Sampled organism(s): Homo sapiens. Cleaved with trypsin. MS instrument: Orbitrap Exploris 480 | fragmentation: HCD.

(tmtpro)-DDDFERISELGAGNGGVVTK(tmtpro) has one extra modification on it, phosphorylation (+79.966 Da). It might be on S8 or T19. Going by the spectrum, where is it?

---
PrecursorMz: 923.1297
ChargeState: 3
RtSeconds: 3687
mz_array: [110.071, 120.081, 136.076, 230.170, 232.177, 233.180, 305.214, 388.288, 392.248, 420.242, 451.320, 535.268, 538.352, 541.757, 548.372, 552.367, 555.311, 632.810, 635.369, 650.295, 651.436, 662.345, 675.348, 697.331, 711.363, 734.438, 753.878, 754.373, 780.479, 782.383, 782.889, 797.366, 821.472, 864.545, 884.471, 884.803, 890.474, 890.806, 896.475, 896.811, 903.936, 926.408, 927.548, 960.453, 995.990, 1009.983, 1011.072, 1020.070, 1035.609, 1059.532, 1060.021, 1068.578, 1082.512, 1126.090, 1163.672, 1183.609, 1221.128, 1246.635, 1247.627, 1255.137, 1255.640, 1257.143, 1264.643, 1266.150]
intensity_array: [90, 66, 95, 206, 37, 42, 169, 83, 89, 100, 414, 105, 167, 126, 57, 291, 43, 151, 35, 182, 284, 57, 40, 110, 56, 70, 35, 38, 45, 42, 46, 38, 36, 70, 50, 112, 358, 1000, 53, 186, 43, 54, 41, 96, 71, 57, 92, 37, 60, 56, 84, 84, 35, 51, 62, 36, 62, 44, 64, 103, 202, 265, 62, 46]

Modification at S8 explains y2 at 552.367, y3 at 651.436 and y6 at 864.545; modification at T19 does not. The modification is assigned to S8: (tmtpro)-DDDFERIS(ph)ELGAGNGGVVTK(tmtpro).

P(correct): 99%
Annotated peaks: imm(F) = 120.081, cleaved tag = 305.214, a1 = 392.248, b1 = 420.242, y1 = 451.320, b2 = 535.268, b6(2+) = 541.757, y2 = 552.367, b8-98(2+) = 632.810, b3 = 650.295, y3 = 651.436, b9-98(2+) = 697.331, b10-98(2+) = 753.878, b10-98(2+) M+1 = 754.373, b11-98(2+) = 782.383, b11-98(2+) M+1 = 782.889, b4 = 797.366, y6 = 864.545, precursor-98(3+) = 890.474, precursor-98(3+) M+1 = 890.806, b5 = 926.408, b16-98(2+) = 960.453, b17-98(2+) = 1009.983, y8 = 1035.609, b6 = 1082.512, y10 = 1163.672